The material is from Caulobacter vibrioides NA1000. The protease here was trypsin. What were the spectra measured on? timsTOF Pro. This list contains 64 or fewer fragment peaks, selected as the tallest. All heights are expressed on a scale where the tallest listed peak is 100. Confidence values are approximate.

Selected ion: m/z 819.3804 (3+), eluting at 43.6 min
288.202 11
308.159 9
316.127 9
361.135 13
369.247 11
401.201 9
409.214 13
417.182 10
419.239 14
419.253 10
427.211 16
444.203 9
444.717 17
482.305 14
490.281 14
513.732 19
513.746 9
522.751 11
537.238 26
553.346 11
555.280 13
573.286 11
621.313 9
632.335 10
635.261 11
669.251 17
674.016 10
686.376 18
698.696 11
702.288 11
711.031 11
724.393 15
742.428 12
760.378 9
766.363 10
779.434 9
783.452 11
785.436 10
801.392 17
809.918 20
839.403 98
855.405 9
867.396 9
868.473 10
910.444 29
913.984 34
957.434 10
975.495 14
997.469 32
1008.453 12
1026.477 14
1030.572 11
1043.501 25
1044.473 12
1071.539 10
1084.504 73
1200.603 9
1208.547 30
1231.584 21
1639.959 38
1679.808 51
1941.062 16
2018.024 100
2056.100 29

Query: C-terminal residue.
R, that is, arginine.

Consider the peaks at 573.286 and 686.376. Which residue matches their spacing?
The gap comes to 113.090. The residue that fits is leucine or isoleucine (L/I), residue mass 113.084.

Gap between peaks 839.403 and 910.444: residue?
gap=71.041; residue=alanine (A); residue mass=71.037

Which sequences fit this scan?
1) QTITELDSSSYFSSADSFAMIR (99%)

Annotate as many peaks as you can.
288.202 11 y2
308.159 9 ?
316.127 9 ?
361.135 13 internal SSAD
369.247 11 ?
401.201 9 ?
409.214 13 ?
417.182 10 ?
419.239 14 y3
419.253 10 ?
427.211 16 b4-NH3
444.203 9 ?
444.717 17 ?
482.305 14 ?
490.281 14 y4
513.732 19 ?
513.746 9 ?
522.751 11 ?
537.238 26 ?
553.346 11 ?
555.280 13 b5-H2O
573.286 11 b5
621.313 9 ?
632.335 10 ?
635.261 11 ?
669.251 17 ?
674.016 10 ?
686.376 18 b6
698.696 11 ?
702.288 11 ?
711.031 11 ?
724.393 15 y6
742.428 12 ?
760.378 9 ?
766.363 10 ?
779.434 9 ?
783.452 11 ?
785.436 10 ?
801.392 17 b7
809.918 20 ?
839.403 98 y7
855.405 9 ?
867.396 9 ?
868.473 10 ?
910.444 29 y8
913.984 34 ?
957.434 10 b9-H2O
975.495 14 ?
997.469 32 y9
1008.453 12 ?
1026.477 14 ?
1030.572 11 ?
1043.501 25 ?
1044.473 12 b10-H2O
1071.539 10 ?
1084.504 73 y10
1200.603 9 ?
1208.547 30 b11-NH3
1231.584 21 y11
1639.959 38 ?
1679.808 51 ?
1941.062 16 ?
2018.024 100 ?
2056.100 29 ?

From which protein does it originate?
Succinyl-CoA:3-ketoacid-coenzyme A transferase subunit B (CCNA_00207, A0A0H3C682), residues 72 to 93.

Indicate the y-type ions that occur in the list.
y2, y3, y4, y6, y7, y8, y9, y10 and y11.